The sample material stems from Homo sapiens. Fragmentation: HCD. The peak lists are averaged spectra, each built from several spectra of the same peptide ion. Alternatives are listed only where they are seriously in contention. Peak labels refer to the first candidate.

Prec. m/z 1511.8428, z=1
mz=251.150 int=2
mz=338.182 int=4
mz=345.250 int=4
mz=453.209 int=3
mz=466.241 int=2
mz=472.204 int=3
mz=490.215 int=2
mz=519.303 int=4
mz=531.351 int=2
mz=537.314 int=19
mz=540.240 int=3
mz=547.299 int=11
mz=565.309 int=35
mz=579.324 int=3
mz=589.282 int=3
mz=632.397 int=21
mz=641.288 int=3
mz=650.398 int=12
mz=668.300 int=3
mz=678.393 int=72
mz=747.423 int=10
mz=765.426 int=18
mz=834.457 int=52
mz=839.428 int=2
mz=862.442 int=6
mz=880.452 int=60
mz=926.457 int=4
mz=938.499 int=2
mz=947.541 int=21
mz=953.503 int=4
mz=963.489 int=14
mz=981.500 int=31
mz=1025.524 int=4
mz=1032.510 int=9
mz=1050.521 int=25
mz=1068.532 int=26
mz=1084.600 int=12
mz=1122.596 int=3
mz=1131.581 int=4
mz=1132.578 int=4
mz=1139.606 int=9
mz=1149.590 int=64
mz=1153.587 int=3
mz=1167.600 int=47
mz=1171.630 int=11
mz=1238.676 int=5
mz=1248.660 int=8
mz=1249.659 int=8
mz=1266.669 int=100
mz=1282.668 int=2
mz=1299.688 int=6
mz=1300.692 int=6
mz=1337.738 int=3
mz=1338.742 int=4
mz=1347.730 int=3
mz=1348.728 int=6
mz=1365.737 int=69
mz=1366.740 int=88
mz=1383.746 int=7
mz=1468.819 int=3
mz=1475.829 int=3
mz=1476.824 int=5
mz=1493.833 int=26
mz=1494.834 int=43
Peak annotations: 1266.669 is b12, 1366.740 is b13 isotope, 678.393 is b6, 1365.737 is b13, 1149.590 is b11-H2O, 880.452 is b8, 834.457 is y8, 1167.600 is b11, 1494.834 is precursor-H2O isotope, 565.309 is b5, 981.500 is b9, 1068.532 is b10, 1493.833 is precursor-H2O, 1050.521 is b10-H2O, 947.541 is y9, 632.397 is y6, 537.314 is a5, 765.426 is b7, 963.489 is b9-H2O, 1084.600 is y10, 650.398 is a6, 1171.630 is y11, 747.423 is y7, 1139.606 is a11, 1249.659 is b12-H2O isotope, 1248.660 is b12-H2O, 1300.692 is y12 isotope, 1299.688 is y12, 862.442 is b8-H2O, 1238.676 is a12, 1338.742 is a13 isotope, 338.182 is int(SHI), 953.503 is a9, 345.250 is y3, 1337.738 is a13, 1347.730 is b13-H2O, 453.209 is int(HISD), 251.150 is int(HI), 466.241 is int(LQSH), 1282.668 is y12-NH3, 531.351 is y5
Likeliest peptide: VLQSHISDTSVVVK, confident, 99%
Theoretical neutral mass: 1510.8355 Da; Share of listed intensity explained: 91%; Residues the ladder does not order: V1-L2